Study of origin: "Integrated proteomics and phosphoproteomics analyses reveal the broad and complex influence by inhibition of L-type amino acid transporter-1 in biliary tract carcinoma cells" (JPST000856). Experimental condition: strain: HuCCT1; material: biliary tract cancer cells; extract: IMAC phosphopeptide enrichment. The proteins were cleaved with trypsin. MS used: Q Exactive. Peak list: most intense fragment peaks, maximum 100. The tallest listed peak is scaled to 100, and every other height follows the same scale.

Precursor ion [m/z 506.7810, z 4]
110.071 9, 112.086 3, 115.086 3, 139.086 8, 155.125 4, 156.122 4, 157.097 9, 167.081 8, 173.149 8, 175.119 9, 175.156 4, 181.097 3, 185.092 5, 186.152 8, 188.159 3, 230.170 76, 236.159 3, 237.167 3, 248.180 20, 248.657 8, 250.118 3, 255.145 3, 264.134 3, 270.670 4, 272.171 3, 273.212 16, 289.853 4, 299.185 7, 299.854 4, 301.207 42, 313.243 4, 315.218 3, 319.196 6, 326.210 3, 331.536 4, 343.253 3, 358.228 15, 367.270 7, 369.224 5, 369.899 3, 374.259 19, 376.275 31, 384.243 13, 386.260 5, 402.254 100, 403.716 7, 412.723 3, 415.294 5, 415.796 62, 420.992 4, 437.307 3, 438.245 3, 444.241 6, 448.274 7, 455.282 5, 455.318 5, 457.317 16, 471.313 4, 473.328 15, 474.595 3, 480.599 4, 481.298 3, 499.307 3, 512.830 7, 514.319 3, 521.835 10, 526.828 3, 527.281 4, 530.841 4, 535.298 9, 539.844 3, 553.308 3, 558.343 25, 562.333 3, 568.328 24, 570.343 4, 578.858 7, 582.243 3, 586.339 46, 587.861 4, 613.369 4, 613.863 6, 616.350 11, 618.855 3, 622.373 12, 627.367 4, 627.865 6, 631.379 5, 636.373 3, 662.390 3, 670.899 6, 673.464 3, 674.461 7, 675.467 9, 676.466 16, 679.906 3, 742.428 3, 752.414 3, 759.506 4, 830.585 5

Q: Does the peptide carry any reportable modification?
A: Yes; a TMT 6/10/11-plex tag on the N-terminus, phosphorylation on T9, a TMT 6/10/11-plex tag on K11 and a TMT 6/10/11-plex tag on K12.

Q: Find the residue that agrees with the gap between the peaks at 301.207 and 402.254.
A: Taking the difference yields 101.047, in agreement with threonine (T), residue mass 101.048.

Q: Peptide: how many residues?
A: The peptide has 12 residues.

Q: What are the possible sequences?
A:
#1 (+229.16)-ATPSPSNET(+79.97)PK(+229.16)K(+229.16), probability 95%

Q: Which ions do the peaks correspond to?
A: internal PS-CO at 157.10, internal PS-H2O at 167.08, internal PS at 185.09, cleaved tag at 230.17, a1 at 273.21, b1 at 301.21, y2++ at 367.27, a2 at 374.26, y1 at 376.28, b2-H2O at 384.24, b2 at 402.25, y3++ at 415.80, internal PK(+229.16) at 455.32, y4-H3PO4++ at 457.32, a3 at 471.31, b3-H2O at 481.30, b3 at 499.31, y5-H3PO4++ at 521.84, a4 at 558.34, b4-H2O at 568.33, y6-H3PO4++ at 578.86, b4 at 586.34, y7-H3PO4++ at 622.37, y8-H3PO4++ at 670.90, b6-H2O at 752.41, y3 at 830.59